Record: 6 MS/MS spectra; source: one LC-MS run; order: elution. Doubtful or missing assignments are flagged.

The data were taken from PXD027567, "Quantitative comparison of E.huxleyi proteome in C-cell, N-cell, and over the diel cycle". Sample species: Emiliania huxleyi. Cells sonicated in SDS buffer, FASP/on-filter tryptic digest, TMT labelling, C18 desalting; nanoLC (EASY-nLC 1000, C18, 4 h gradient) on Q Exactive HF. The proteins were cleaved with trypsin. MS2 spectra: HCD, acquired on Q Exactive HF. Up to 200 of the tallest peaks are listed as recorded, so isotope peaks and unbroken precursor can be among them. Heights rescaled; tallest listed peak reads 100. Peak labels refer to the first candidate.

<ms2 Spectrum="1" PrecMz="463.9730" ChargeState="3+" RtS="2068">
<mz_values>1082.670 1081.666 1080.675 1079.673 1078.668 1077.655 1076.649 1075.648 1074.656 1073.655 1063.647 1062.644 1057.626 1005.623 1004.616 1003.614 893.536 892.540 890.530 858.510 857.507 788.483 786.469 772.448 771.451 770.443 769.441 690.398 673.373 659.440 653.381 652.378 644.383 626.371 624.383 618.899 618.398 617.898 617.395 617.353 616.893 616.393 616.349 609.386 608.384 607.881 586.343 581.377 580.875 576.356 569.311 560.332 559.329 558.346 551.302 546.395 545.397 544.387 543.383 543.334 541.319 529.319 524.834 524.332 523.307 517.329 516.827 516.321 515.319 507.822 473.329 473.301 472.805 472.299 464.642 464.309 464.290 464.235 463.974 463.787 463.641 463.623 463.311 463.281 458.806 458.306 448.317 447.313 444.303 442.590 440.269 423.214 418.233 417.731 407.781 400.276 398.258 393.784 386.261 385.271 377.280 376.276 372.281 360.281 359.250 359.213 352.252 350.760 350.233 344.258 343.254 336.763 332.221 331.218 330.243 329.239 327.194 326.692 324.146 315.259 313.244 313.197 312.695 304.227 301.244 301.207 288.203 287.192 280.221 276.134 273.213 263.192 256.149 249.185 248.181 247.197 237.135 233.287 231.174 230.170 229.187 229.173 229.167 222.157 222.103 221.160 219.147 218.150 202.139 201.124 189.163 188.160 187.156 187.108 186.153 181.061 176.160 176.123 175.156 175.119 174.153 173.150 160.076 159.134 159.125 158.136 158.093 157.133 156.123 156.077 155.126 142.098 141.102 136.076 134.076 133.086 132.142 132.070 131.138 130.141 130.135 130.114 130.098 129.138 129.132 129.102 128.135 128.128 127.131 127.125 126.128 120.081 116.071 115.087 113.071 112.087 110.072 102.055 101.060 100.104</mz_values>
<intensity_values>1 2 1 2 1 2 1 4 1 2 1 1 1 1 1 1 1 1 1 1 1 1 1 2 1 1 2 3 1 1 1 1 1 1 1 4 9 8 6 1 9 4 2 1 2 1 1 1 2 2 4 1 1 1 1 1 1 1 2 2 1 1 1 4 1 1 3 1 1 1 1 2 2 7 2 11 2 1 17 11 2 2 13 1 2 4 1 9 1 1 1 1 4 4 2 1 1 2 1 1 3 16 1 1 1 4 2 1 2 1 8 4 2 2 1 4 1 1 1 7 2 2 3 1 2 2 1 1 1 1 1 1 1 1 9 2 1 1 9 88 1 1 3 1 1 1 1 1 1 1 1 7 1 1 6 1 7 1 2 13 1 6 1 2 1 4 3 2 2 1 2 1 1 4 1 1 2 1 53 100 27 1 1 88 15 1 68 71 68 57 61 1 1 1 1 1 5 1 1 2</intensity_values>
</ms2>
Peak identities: 102.055 imm. E, 126.128 tag reporter, 127.125 tag reporter, 127.131 tag reporter, 128.128 tag reporter, 128.135 tag reporter, 129.132 tag reporter, 129.138 tag reporter, 130.135 tag reporter, 130.141 tag reporter, 131.138 tag reporter, 132.142 tag reporter M+1, 230.170 tag ion, 231.174 tag ion M+1, 315.259 a(1), 343.254 b(1), 344.258 b(1) M+1, 359.250 y(1)-NH3, 376.276 y(1), 377.280 y(1) M+1, 444.303 a(2), 447.313 y(2), 448.317 y(2) M+1, 463.974 precursor+++, 464.309 precursor+++ M+1, 464.642 precursor+++ M+2, 472.299 b(2), 473.301 b(2) M+1, 507.822 b(6)++, 524.332 y(6)++, 524.834 y(6)++ M+1, 529.319 b(3), 558.346 a(4), 586.343 b(4)
Sequence: (tmt)-IEGGK(tmt)AK(tmt) (prob. 45%)

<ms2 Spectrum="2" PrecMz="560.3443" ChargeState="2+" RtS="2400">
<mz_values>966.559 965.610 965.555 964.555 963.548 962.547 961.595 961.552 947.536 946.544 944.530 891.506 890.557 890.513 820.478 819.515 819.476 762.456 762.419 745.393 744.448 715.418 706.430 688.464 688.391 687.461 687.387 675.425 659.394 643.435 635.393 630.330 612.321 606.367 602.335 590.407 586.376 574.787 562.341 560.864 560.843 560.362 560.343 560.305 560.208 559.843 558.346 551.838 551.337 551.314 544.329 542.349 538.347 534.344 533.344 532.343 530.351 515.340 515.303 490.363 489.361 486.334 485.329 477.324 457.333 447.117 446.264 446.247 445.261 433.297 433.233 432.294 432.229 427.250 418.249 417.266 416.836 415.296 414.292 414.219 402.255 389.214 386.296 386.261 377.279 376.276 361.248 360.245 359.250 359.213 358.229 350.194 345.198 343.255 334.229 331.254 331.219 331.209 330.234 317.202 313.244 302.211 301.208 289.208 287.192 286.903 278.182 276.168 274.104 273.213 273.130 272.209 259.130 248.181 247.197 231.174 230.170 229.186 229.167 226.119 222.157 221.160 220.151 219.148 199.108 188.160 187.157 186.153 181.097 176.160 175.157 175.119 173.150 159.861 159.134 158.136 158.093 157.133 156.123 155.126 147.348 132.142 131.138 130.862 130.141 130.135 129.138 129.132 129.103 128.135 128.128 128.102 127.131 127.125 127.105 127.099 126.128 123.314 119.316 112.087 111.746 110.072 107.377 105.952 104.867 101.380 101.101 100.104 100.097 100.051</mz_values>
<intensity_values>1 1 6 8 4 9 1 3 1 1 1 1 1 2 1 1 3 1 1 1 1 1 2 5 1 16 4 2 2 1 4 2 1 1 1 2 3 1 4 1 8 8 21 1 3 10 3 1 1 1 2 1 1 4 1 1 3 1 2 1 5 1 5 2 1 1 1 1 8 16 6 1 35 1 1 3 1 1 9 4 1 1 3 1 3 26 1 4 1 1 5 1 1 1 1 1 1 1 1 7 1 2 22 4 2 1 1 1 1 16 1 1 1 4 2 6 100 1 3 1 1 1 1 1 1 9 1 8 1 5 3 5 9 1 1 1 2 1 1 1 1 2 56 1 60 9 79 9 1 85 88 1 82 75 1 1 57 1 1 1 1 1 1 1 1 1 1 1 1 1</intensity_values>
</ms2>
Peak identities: 126.128 tag reporter, 127.125 tag reporter, 127.131 tag reporter, 128.128 tag reporter, 128.135 tag reporter, 129.132 tag reporter, 129.138 tag reporter, 130.135 tag reporter, 130.141 tag reporter, 131.138 tag reporter, 132.142 tag reporter M+1, 230.170 tag ion, 231.174 tag ion M+1, 273.213 a(1), 301.208 b(1), 302.211 b(1) M+1, 330.234 a(2), 358.229 b(2), 359.250 y(1)-NH3, 376.276 y(1), 377.279 y(1) M+1, 417.266 a(3), 427.250 b(3)-H2O, 433.297 y(2), 445.261 b(3), 446.264 b(3) M+1, 530.351 a(4), 544.329 y(3)-H2O, 551.337 precursor-H2O++, 551.838 precursor-H2O++ M+1, 558.346 b(4), 560.343 precursor++, 560.843 precursor++ M+1, 562.341 y(3), 659.394 a(5), 675.425 y(4), 687.387 b(5), 688.391 b(5) M+1, 744.448 y(5)-H2O, 762.456 y(5), 819.476 y(6), 820.478 y(6) M+1
Sequence: (tmt)-AGSLEGK(tmt) (prob. 95%)

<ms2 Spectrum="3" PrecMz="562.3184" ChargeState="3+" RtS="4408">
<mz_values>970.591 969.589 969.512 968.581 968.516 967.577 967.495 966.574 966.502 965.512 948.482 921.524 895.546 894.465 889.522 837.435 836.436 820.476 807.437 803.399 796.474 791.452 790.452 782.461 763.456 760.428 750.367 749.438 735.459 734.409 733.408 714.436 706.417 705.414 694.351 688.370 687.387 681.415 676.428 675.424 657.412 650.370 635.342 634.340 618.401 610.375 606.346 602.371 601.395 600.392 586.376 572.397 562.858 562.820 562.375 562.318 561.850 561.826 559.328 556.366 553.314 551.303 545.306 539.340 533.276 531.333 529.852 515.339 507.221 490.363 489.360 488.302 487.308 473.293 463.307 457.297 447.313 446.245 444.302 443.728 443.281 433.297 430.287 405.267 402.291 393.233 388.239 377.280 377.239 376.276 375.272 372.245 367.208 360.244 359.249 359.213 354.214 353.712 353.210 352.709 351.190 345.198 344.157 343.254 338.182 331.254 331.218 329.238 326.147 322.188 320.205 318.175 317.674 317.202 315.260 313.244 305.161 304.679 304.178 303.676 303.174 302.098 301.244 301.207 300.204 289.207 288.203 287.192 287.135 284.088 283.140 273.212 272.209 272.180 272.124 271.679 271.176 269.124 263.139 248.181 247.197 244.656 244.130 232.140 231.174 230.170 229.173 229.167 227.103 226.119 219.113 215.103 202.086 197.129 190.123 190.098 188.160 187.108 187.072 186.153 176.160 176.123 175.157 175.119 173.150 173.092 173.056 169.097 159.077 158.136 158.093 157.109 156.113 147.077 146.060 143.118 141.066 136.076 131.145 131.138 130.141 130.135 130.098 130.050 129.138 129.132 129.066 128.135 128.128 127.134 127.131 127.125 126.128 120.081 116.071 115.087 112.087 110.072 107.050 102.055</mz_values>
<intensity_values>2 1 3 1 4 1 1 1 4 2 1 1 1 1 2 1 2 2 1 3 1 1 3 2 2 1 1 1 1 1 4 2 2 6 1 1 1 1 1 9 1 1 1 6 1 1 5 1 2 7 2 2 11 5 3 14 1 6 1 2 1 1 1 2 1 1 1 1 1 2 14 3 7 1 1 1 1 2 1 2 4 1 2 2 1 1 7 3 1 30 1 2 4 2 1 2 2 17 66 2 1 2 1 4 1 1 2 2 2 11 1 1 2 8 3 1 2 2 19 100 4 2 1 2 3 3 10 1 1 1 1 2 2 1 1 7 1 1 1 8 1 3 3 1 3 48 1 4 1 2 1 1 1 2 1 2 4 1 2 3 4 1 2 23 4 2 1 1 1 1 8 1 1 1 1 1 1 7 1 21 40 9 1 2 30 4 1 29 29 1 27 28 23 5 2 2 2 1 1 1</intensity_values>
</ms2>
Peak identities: -
Sequence: unassigned

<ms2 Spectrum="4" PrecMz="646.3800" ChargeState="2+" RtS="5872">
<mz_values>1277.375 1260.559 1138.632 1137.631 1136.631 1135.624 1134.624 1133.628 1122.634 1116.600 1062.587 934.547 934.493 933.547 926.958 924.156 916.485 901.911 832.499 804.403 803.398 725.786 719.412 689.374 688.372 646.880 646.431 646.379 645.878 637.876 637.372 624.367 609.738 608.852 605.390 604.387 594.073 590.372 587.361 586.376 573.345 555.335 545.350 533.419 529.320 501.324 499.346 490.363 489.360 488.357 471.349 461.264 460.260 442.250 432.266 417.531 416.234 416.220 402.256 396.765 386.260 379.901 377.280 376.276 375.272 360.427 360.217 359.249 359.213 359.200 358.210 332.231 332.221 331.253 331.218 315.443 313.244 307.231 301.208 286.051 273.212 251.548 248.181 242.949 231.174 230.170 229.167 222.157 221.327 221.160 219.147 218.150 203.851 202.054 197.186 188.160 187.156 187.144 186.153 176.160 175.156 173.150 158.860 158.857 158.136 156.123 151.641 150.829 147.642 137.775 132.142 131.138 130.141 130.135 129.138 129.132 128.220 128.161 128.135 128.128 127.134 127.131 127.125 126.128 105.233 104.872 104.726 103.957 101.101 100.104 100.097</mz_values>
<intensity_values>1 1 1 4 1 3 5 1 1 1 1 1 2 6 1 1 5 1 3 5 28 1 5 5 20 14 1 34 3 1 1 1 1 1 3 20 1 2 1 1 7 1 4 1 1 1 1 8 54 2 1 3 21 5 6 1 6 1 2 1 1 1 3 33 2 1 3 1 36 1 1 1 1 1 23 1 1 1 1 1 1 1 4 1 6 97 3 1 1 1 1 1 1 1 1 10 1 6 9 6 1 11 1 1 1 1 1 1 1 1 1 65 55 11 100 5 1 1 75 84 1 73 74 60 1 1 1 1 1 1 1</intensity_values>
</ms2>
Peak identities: -
Sequence: no reliable match

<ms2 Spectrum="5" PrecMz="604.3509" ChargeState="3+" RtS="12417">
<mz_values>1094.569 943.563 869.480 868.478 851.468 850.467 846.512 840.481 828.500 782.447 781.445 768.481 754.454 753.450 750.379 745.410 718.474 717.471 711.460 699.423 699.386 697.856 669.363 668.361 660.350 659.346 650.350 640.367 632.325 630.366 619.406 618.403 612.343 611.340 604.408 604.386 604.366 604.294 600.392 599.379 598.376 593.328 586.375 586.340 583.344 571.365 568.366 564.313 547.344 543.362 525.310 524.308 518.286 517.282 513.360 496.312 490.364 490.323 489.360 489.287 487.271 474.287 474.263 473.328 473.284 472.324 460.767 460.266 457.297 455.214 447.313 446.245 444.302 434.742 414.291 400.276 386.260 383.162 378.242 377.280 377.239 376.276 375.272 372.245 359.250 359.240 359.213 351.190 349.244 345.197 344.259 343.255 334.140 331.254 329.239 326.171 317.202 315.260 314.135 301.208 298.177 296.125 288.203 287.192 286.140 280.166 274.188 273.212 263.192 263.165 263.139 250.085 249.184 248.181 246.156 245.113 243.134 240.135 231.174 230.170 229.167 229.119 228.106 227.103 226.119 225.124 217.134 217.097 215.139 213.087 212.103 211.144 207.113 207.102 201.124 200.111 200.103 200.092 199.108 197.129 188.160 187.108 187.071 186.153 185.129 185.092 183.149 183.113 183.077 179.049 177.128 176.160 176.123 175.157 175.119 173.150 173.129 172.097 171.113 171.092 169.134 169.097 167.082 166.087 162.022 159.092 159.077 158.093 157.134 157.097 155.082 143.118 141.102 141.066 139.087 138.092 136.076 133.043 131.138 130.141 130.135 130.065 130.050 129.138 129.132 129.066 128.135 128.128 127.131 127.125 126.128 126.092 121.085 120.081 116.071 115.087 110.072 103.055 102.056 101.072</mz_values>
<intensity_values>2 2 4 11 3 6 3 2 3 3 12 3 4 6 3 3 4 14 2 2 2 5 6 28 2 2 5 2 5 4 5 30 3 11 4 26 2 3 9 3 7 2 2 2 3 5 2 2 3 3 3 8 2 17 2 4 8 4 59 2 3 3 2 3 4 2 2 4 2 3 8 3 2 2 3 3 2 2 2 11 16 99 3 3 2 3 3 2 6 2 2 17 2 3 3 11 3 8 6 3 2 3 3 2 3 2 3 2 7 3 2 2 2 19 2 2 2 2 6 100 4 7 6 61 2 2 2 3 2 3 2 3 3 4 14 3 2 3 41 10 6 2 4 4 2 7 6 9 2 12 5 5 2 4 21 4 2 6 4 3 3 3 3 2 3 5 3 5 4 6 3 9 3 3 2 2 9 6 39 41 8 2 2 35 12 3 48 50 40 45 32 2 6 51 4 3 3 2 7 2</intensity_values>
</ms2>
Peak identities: 102.056 imm. E, 120.081 imm. F, 121.085 imm. F M+1, 126.128 tag reporter, 127.125 tag reporter, 127.131 tag reporter, 128.128 tag reporter, 128.135 tag reporter, 129.132 tag reporter, 129.138 tag reporter, 130.135 tag reporter, 130.141 tag reporter, 131.138 tag reporter, 230.170 tag ion, 231.174 tag ion M+1, 280.166 internal LSP-H2O, 296.125 internal SPE-H2O, 298.177 internal LSP, 314.135 internal SPE, 326.171 internal PEV, 349.244 a(1), 359.240 y(4)++, 359.250 y(1)-NH3, 376.276 y(1), 377.239 b(1), 377.280 y(1) M+1, 378.242 b(1) M+1, 455.214 internal PEVE, 489.360 y(2), 490.364 y(2) M+1, 496.312 a(2), 524.308 b(2), 525.310 b(2) M+1, 583.344 a(3), 593.328 b(3)-H2O, 600.392 y(3)-H2O, 611.340 b(3), 612.343 b(3) M+1, 618.403 y(3), 619.406 y(3) M+1, 640.367 a(4), 650.350 b(4)-H2O, 668.361 b(4), 669.363 b(4) M+1, 717.471 y(4), 718.474 y(4) M+1, 753.450 a(5), 754.454 a(5) M+1, 781.445 b(5), 782.447 b(5) M+1, 828.500 y(5)-H2O, 840.481 a(6), 846.512 y(5), 850.467 b(6)-H2O, 851.468 b(6)-H2O M+1, 868.478 b(6), 869.480 b(6) M+1, 943.563 y(6), 1094.569 b(8)
Sequence: (tmt)-FFSGLSPEVELK(tmt) (prob. 99%)

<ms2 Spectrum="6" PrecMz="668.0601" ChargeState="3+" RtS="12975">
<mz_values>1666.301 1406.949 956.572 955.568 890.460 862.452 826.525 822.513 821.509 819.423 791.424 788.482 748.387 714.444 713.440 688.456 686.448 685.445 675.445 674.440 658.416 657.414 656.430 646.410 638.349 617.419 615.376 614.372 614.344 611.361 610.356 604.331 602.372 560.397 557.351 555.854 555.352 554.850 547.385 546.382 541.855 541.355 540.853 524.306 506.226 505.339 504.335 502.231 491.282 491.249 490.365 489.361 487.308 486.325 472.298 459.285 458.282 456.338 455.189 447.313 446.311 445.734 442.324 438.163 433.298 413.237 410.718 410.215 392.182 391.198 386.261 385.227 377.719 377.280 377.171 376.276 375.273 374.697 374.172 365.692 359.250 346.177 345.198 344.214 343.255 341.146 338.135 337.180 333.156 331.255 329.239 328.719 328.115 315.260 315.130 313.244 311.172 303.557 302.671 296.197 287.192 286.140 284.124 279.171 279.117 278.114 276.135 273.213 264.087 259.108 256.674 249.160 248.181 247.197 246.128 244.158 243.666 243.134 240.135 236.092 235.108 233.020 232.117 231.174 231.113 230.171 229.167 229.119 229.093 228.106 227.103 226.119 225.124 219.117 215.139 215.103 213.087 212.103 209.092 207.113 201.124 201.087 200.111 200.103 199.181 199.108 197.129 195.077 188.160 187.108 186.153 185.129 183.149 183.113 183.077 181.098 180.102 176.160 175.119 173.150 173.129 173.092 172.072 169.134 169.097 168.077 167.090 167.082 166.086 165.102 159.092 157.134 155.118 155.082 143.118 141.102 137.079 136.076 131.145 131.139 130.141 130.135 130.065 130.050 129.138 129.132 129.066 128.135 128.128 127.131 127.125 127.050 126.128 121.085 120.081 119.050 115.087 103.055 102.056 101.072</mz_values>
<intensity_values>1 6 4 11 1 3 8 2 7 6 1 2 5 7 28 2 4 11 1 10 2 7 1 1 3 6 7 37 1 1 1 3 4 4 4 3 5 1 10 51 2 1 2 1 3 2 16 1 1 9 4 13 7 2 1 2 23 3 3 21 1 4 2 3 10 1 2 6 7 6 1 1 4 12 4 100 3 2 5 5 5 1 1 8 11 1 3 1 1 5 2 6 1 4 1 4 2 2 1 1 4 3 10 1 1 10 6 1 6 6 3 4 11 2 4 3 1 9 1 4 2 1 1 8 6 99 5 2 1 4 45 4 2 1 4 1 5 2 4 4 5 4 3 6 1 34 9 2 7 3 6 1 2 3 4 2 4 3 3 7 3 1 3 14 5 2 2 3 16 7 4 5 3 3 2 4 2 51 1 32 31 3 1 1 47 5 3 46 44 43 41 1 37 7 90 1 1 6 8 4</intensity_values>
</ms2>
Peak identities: 101.072 imm. Q, 102.056 imm. E, 120.081 imm. F, 121.085 imm. F M+1, 126.128 tag reporter, 127.125 tag reporter, 127.131 tag reporter, 128.128 tag reporter, 128.135 tag reporter, 129.132 tag reporter, 129.138 tag reporter, 130.135 tag reporter, 130.141 tag reporter, 131.139 tag reporter, 131.145 tag reporter, 230.171 tag ion, 231.174 tag ion M+1, 315.260 a(1), 333.156 internal FQG, 343.255 b(1), 359.250 y(1)-NH3, 374.172 internal PEF, 376.276 y(1), 377.280 y(1) M+1, 458.282 b(2), 459.285 b(2) M+1, 489.361 y(2), 490.365 y(2) M+1, 502.231 internal PEFQ, 524.306 y(7)++, 546.382 y(3), 547.385 y(3) M+1, 557.351 b(3), 614.372 b(4), 615.376 b(4) M+1, 656.430 y(4)-H2O, 657.414 y(4)-NH3, 658.416 y(4)-NH3 M+1, 674.440 y(4), 675.445 y(4) M+1, 685.445 a(5), 686.448 a(5) M+1, 713.440 b(5), 714.444 b(5) M+1, 821.509 y(5), 822.513 y(5) M+1, 826.525 b(6), 955.568 b(7), 956.572 b(7) M+1
Sequence: (tmt)-IDVGVLEPEFQGLK(tmt) (prob. 99%)